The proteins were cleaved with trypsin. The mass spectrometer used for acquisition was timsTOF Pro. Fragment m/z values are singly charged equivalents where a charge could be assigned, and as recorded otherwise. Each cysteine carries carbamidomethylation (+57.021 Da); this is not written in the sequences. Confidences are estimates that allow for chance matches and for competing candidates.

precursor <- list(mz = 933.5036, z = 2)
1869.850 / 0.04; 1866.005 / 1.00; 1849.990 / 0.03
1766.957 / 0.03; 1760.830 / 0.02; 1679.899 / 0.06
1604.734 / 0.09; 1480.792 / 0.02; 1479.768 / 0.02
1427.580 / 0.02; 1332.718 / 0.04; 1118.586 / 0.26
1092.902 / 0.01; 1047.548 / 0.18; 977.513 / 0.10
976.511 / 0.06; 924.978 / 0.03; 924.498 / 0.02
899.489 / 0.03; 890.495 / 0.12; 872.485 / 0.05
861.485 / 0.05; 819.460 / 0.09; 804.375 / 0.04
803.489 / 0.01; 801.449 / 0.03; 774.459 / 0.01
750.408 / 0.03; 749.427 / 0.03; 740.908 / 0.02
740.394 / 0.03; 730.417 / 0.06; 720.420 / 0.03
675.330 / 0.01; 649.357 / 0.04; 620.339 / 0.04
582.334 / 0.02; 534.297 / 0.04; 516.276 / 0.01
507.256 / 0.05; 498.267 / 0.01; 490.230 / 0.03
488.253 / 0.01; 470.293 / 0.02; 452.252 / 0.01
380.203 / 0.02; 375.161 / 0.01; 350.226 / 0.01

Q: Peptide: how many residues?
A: The peptide is 16 residues long.

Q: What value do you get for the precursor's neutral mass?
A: The m/z less the proton mass (1.00728), all multiplied by 2, is 1864.993 Da.

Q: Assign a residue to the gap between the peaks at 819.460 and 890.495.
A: Delta = 71.035; match: alanine (A) (residue mass 71.037).

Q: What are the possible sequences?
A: VSSIFK[hydroxyisobutyryl]AADLQIQMTK
Match confidence: fairly confident, 90%

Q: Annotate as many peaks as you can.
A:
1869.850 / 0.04 ?; 1866.005 / 1.00 p; 1849.990 / 0.03 ?
1766.957 / 0.03 ?; 1760.830 / 0.02 ?; 1679.899 / 0.06 y14
1604.734 / 0.09 ?; 1480.792 / 0.02 ?; 1479.768 / 0.02 ?
1427.580 / 0.02 ?; 1332.718 / 0.04 y11; 1118.586 / 0.26 y10
1092.902 / 0.01 ?; 1047.548 / 0.18 y9; 977.513 / 0.10 ?
976.511 / 0.06 y8; 924.978 / 0.03 ?; 924.498 / 0.02 p-H2O 2+
899.489 / 0.03 ?; 890.495 / 0.12 b8; 872.485 / 0.05 b8-H2O
861.485 / 0.05 y7; 819.460 / 0.09 b7; 804.375 / 0.04 ?
803.489 / 0.01 ?; 801.449 / 0.03 b7-H2O; 774.459 / 0.01 ?
750.408 / 0.03 ?; 749.427 / 0.03 ?; 740.908 / 0.02 ?
740.394 / 0.03 y12 2+; 730.417 / 0.06 b6-H2O; 720.420 / 0.03 ?
675.330 / 0.01 ?; 649.357 / 0.04 ?; 620.339 / 0.04 y5
582.334 / 0.02 ?; 534.297 / 0.04 ?; 516.276 / 0.01 b5-H2O
507.256 / 0.05 y4; 498.267 / 0.01 ?; 490.230 / 0.03 y4-NH3
488.253 / 0.01 ?; 470.293 / 0.02 ?; 452.252 / 0.01 ?
380.203 / 0.02 ?; 375.161 / 0.01 ?; 350.226 / 0.01 ?